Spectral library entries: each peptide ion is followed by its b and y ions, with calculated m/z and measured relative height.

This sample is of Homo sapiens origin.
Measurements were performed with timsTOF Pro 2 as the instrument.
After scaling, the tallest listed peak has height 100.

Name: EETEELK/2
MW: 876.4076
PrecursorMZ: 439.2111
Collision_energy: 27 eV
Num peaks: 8
259.092 53 b2
260.197 47 y2
360.140 74 b3
389.239 38 y3
489.183 16 b4
518.282 100 y4
619.330 100 y5
748.372 54 y6

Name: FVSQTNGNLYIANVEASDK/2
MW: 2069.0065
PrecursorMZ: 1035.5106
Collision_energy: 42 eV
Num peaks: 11
420.209 85 y4
563.282 33 b5
648.320 68 y6
677.325 71 b6
762.363 100 y7
833.400 41 y8
946.484 68 y9
961.474 73 b9
1109.547 33 y10
1237.621 45 b11
1507.739 35 y14

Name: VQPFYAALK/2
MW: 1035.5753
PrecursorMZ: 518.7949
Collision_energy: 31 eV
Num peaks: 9
228.134 20 b2
260.197 14 y2
331.234 56 y3
402.271 10 y4
565.334 34 y5
706.356 14 b6
712.403 58 y6
809.456 100 y7
937.514 12 y8

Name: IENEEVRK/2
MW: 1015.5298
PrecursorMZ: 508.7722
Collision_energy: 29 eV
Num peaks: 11
243.134 59 b2
357.177 18 b3
402.282 20 y3
486.219 22 b4
531.325 25 y4
615.262 12 b5
660.367 24 y5
714.330 13 b6
774.410 100 y6
870.432 12 b7
903.453 80 y7

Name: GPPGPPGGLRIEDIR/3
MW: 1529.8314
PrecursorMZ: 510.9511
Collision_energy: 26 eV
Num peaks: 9
252.134 12 b3
288.203 18 y2
309.156 2 b4
563.322 17 y10²⁺
611.849 35 y11²⁺
617.304 26 b8
640.359 19 y12²⁺
645.357 12 y5
688.886 100 y13²⁺

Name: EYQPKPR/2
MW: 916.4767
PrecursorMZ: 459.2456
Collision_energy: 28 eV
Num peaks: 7
272.172 19 y2
400.267 11 y3
421.172 2 b3
497.319 100 y4
625.378 8 y5
743.372 17 b6
788.441 35 y6

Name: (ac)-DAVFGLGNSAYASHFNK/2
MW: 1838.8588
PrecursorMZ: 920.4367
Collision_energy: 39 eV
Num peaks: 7
532.240 61 b5
632.315 100 y5
703.352 47 y6
903.421 65 b9
1137.521 66 b11
1138.528 27 y10
1208.558 28 b12

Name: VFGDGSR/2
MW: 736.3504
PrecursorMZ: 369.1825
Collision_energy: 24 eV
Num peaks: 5
304.166 7 b3
319.172 26 y3
434.199 29 y4
491.221 100 y5
638.289 60 y6